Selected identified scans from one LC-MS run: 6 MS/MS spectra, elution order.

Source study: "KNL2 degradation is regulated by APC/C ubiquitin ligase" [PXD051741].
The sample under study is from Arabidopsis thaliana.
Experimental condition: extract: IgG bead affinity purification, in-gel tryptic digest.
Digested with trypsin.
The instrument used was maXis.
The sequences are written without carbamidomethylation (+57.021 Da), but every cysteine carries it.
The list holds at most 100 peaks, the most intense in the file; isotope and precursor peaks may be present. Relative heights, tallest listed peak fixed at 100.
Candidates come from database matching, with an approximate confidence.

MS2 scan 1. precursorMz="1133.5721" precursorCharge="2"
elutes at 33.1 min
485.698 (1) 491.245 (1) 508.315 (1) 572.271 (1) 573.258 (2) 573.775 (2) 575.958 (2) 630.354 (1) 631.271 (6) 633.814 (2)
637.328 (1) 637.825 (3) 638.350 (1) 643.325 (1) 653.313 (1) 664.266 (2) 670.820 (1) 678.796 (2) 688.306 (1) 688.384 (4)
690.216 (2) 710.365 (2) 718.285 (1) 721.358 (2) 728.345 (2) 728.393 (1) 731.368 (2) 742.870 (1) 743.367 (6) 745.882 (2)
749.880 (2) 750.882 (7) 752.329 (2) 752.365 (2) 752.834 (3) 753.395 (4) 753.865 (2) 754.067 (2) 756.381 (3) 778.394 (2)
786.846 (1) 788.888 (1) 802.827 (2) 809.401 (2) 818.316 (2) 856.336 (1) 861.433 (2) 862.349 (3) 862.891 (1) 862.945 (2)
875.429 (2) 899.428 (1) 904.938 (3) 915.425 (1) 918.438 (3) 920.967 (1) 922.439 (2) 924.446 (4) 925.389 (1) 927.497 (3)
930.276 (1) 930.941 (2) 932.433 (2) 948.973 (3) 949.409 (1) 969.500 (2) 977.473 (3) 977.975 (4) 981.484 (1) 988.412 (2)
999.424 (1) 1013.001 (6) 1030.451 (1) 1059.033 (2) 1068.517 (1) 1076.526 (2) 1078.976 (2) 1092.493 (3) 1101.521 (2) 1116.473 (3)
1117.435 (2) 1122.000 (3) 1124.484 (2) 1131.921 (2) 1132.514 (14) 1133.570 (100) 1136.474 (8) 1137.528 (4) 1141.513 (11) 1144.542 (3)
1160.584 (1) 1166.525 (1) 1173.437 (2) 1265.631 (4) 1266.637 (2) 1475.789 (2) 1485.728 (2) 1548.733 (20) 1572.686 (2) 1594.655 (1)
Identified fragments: 981.484 y8+, 1144.542 y9+ +Y, 1485.728 y12+ +PMI, 743.367 y12++, 948.973 y16++, 977.473 y17++ +G, 1013.001 y18++ +A, 653.313 b7+, 643.325 b12++, 1068.517 y19-NH3++, 861.433 b9-NH3+, 1133.570 prec++, 977.975 y17++ iso1
Best match: IQAGPADKPMIYVEYKGEEK - highly likely, 90%

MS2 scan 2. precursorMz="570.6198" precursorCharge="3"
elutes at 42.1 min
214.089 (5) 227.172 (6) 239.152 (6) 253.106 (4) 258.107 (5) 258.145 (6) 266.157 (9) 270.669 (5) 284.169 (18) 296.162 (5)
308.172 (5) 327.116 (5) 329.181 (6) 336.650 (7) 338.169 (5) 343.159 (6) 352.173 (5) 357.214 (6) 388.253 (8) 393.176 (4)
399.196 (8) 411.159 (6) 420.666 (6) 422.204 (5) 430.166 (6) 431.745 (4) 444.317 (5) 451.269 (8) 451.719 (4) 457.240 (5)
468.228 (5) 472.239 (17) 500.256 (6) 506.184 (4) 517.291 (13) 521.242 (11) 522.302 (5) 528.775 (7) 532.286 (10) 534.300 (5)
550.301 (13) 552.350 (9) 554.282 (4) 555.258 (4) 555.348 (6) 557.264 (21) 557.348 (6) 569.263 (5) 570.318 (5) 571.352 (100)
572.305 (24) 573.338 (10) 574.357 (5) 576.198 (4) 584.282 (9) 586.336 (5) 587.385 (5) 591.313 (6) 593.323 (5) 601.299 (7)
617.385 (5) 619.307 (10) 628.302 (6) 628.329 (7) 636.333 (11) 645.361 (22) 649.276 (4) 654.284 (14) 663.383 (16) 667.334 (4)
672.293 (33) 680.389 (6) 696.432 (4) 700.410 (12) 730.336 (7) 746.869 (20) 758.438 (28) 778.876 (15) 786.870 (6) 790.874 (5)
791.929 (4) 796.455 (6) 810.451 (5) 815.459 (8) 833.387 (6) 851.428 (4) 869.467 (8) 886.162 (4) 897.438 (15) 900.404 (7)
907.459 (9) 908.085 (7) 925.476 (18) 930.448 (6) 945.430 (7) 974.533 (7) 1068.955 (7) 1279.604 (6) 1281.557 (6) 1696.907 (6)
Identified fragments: 284.169 y2+ +HK, 399.196 y3+ +D, 557.264 y5+ +SA, 672.293 y6+ +D, 336.650 y6++, 900.404 y8+ +DI, 550.301 b5+, 663.383 b6+ +L, 810.451 b7+ +F, 925.476 b8+ +D, 654.284 y6-H2O+, 532.286 b5-H2O+, 645.361 b6-H2O+, 907.459 b8-H2O+, 522.302 a5+, 308.172 VHA internal, 411.159 SADH internal
Best match: ELVHALFDIDSADHK - almost certain, 99%

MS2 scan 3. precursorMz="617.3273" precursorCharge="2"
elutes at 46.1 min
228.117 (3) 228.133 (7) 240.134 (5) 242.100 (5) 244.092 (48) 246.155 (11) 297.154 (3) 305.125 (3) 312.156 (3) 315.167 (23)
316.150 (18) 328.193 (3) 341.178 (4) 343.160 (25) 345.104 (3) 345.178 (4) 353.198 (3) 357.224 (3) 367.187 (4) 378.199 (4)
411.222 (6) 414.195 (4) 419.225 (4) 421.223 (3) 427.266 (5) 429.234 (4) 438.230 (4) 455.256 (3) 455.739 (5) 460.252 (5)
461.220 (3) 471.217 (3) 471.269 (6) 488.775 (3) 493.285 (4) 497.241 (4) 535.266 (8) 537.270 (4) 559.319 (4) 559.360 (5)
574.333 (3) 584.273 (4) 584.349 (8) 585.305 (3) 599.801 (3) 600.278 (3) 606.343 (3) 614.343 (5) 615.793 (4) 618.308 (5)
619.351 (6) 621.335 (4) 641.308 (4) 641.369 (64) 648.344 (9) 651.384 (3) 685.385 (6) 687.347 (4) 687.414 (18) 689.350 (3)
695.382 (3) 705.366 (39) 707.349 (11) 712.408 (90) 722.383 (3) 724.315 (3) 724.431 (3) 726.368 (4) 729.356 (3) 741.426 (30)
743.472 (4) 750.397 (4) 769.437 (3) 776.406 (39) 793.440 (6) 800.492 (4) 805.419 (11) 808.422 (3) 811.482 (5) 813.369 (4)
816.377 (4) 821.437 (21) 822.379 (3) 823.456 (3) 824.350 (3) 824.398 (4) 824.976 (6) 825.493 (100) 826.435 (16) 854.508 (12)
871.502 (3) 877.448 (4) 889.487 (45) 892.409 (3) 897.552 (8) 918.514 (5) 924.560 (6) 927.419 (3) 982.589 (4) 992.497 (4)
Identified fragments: 246.155 y2+ +AR, 460.252 y4+ +VD, 559.319 y5+ +V, 805.419 y7+ +VM[Oxidation], 918.514 y8+ +I, 316.150 b3+ +SDL, 429.234 b4+ +I, 741.426 y7-CH4SO+, 854.508 y8-CH4SO+, 411.222 b4-H2O+
Best match: SDLIVM[Oxidation]VVDAR - highly likely, 90%

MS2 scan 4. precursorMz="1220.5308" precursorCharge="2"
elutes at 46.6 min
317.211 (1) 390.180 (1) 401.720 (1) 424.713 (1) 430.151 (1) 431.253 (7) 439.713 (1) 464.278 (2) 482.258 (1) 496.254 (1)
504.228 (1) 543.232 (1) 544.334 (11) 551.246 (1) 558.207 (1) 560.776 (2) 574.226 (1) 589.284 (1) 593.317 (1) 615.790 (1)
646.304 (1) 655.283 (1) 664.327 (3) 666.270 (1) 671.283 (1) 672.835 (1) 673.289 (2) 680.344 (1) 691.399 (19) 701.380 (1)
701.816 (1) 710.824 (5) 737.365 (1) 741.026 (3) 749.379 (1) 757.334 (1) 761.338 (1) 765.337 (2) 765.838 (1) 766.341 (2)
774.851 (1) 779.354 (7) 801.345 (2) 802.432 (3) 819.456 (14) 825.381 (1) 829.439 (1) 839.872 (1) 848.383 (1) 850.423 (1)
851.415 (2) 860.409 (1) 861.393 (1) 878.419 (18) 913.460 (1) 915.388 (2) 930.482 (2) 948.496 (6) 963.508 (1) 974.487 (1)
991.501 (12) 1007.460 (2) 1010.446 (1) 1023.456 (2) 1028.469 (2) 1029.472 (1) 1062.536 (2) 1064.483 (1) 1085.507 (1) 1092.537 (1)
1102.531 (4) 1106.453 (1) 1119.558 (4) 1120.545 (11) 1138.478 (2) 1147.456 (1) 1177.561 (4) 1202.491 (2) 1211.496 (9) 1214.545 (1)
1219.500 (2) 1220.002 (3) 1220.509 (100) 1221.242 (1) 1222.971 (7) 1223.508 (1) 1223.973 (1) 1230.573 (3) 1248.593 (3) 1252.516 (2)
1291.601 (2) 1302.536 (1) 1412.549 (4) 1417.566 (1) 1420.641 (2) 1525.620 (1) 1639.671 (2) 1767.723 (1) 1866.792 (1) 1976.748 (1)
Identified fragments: 464.278 y4+, 593.317 y5+ +E, 680.344 y6+ +S, 737.365 y7+ +G, 851.415 y8+ +N, 1023.456 y10+ +GD, 1138.478 y11+ +D, 1252.516 y12+ +N, 1412.549 y13+ +C, 1525.620 y14+ +L, 1639.671 y15+ +N, 1767.723 y16+ +Q, 1866.792 y17+ +V, 1106.453 y20++ +ESE, 574.226 b5+, 673.289 b6+ +V, 801.345 b7+ +Q, 915.388 b8+ +N, 1028.469 b9+ +L, 1302.536 b11+ +CN, 1417.566 b12+ +D, 1976.748 b18+, 655.283 b6-H2O+, 1211.496 prec-H2O++, 1220.509 prec++, 1029.472 b9+ iso1
Best match: LDESEVQNLCNDGDNGSEGFIK - highly likely, 90%

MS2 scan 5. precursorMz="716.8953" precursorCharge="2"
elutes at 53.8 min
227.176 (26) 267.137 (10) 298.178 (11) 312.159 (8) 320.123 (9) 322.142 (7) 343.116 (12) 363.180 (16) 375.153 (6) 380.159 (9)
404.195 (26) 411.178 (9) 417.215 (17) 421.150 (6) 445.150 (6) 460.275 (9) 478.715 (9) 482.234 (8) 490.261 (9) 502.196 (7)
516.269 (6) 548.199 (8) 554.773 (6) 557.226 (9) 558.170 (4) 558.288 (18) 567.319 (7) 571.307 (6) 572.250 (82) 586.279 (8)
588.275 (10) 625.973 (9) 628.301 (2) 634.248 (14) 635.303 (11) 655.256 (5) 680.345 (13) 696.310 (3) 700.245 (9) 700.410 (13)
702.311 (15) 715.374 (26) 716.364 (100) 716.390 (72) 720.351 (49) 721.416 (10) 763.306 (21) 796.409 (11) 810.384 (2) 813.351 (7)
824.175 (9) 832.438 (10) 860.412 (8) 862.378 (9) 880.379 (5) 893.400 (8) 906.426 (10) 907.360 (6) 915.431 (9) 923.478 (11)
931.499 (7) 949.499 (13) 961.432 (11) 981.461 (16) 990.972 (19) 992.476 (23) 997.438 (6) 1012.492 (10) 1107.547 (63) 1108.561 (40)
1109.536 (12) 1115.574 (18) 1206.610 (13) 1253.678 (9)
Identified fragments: 460.275 y4+, 923.478 y8+, 1107.547 y10+ +PS, 1206.610 y11+ +V, 227.176 b2+ +LL, 906.426 y8-NH3+, 992.476 y9-H2O+
Best match: LLVPSQMGFDVVK - highly likely, 90%

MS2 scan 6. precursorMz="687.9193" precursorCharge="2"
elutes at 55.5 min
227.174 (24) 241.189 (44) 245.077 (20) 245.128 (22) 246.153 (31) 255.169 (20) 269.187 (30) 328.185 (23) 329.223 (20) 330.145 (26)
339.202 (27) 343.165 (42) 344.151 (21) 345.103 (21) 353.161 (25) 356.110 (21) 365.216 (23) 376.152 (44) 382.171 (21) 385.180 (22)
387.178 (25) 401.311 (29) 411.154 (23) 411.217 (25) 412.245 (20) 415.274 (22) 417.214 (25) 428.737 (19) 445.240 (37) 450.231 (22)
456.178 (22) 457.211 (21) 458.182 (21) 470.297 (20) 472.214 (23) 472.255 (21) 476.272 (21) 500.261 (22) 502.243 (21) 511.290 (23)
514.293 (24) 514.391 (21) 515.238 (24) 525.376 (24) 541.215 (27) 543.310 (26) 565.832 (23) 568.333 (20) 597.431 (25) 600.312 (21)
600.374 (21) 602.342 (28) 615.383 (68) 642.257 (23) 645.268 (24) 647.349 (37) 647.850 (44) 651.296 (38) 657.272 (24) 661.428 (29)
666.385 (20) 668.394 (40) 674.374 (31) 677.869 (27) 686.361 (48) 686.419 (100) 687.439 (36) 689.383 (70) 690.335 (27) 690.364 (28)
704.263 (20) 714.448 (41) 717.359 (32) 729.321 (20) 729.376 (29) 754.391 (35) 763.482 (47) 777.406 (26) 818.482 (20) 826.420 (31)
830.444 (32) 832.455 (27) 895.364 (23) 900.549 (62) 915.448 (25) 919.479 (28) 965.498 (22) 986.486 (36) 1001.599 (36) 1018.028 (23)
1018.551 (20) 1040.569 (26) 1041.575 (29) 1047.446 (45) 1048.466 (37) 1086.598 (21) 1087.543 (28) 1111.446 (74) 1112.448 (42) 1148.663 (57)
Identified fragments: 615.383 y7+, 714.448 y8+ +V, 900.549 y10+ +SV, 1001.599 y11+ +T, 1148.663 y12+ +F, 227.174 b2+ +II, 470.297 y5-NH3+, 565.832 y12-H2O++
Best match: IIFTSVVAGGIIGK - highly likely, 90%